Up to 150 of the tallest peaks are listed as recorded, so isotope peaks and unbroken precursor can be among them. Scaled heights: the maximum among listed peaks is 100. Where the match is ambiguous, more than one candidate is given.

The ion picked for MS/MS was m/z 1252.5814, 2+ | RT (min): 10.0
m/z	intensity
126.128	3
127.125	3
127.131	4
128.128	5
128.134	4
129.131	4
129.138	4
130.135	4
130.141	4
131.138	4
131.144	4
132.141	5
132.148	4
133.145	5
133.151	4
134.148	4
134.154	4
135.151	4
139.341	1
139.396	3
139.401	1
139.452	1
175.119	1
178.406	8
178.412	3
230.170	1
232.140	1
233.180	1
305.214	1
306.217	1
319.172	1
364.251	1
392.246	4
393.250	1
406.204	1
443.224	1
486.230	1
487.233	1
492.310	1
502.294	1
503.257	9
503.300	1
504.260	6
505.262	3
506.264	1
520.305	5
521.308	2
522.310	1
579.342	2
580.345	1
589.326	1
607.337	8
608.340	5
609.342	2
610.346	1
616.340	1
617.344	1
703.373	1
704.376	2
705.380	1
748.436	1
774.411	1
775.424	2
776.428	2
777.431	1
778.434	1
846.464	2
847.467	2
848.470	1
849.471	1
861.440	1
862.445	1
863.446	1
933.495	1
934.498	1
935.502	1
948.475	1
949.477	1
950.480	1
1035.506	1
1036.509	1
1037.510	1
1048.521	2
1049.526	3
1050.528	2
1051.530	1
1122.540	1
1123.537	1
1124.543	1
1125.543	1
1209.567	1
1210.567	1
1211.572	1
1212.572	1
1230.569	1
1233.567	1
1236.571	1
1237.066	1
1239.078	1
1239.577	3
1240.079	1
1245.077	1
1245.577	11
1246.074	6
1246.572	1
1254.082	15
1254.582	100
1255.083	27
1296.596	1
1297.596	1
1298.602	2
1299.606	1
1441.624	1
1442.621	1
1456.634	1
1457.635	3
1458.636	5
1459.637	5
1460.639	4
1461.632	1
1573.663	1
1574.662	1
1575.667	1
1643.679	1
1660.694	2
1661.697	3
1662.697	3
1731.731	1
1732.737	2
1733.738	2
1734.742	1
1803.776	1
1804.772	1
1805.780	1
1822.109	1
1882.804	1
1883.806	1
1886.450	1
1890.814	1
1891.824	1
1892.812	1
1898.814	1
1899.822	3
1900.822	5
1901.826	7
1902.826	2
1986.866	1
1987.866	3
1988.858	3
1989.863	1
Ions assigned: 126.128 (tag reporter), 127.125 (tag reporter), 127.131 (tag reporter), 128.128 (tag reporter), 128.134 (tag reporter), 129.131 (tag reporter), 129.138 (tag reporter), 130.135 (tag reporter), 130.141 (tag reporter), 131.138 (tag reporter), 131.144 (tag reporter), 132.141 (tag reporter), 132.148 (tag reporter), 133.145 (tag reporter), 133.151 (tag reporter), 134.148 (tag reporter), 134.154 (tag reporter), 135.151 (tag reporter), 175.119 (y1), 232.140 (y2), 305.214 (cleaved tag), 306.217 (cleaved tag isotope), 319.172 (y3), 364.251 (a1), 392.246 (b1), 393.250 (b1 isotope), 406.204 (y4), 486.230 (y5-NH3), 487.233 (y5-NH3 isotope), 492.310 (a2), 502.294 (b2-H2O), 503.257 (y5), 503.300 (b2-H2O isotope), 504.260 (y5 isotope), 505.262 (y5 2nd isotope), 506.264 (y5 3rd isotope), 520.305 (b2), 521.308 (b2 isotope), 522.310 (b2 2nd isotope), 579.342 (a3), 580.345 (a3 isotope), 589.326 (b3-H2O), 607.337 (b3), 608.340 (b3 isotope), 609.342 (b3 2nd isotope), 610.346 (b3 3rd isotope), 616.340 (y6), 703.373 (y7), 774.411 (y8), 775.424 (b5), 776.428 (b5 isotope), 777.431 (b5 2nd isotope), 778.434 (b5 3rd isotope), 846.464 (b6), 847.467 (b6 isotope), 848.470 (b6 2nd isotope), 849.471 (b6 3rd isotope), 861.440 (y9), 933.495 (b7), 948.475 (y10), 1035.506 (y11), 1036.509 (y11 isotope), 1048.521 (b8), 1122.540 (y12), 1209.567 (y13), 1210.567 (y13 isotope), 1211.572 (y13 2nd isotope), 1212.572 (y13 3rd isotope), 1296.596 (y14), 1456.634 (y15)
Top candidate: [+304.2071]-SQSPAASDC[+57.0215]SSSSSSASLPSSGR
Confidence: fairly confident
Next best: none in contention
Theoretical neutral mass: 2503.1417 Da
Precursor error: +2.6 ppm
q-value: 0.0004
Protein match: BAG family molecular chaperone regulator 3 (BAG3, O95817)
Residues: 171-193
Organism: Homo sapiens
Measured neutral mass: 2503.148 Da
Order not shown by the fragments: P4-A5

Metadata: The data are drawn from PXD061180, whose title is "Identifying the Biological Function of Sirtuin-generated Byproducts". The sample material stems from Homo sapiens. Conditions of this sample: strain: HCT116; material: cell lysate; extract: soluble fraction after 48-58 °C heat gradient; multiplexed treatments: water control, O-acetyl-ADP-ribose, ADP-ribose, nicotinamide, NAD, AMP (1 mM each). Protease: trypsin. For these measurements the instrument was Orbitrap Fusion Lumos and fragmentation was done by HCD.